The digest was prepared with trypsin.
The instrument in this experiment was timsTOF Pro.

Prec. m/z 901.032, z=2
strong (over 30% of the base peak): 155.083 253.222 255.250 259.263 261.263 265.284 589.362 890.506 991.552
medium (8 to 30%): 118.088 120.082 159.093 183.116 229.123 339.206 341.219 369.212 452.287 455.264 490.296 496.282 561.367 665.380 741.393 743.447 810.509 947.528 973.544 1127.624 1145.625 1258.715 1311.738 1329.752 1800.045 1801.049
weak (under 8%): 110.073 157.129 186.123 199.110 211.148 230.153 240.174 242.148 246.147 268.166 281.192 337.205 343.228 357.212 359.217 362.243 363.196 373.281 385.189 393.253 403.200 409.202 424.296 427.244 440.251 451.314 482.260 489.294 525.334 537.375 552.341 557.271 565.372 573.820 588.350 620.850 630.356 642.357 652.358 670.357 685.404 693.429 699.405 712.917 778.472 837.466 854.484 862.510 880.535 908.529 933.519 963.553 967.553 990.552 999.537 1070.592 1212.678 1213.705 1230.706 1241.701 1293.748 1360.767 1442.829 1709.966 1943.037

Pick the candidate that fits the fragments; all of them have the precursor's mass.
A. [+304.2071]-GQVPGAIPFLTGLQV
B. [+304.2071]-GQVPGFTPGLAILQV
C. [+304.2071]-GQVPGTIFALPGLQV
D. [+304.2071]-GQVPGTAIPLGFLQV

[+304.2071]-GQVPGFTPGLAILQV, choice B.

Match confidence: 99%
Identified fragments: 118.088 is y1, 246.147 is y2, 810.509 is y8, 1212.678 is y12, 362.243 is b1, 490.296 is b2, 589.362 is b3, 743.447 is b5, 890.506 is b6, 991.552 is b7, 1145.625 is b9, 1258.715 is b10, 1329.752 is b11, 1442.829 is b12, 341.219 is y3-H2O, 1293.748 is y13-H2O, 973.544 is b7-H2O, 1070.592 is b8-H2O, 1127.624 is b9-H2O, 1241.701 is b10-NH3, 1311.738 is b11-H2O, 561.367 is a3, 862.510 is a6, 1801.049 is p, 242.148 is internal GLA, 268.166 is internal PGL, 339.206 is internal PGLA, 369.212 is internal TPGL, 403.200 is internal PGFT, 452.287 is internal PGLAI, 557.271 is internal PGFTPG, 565.372 is internal PGLAIL, 120.082 is imm F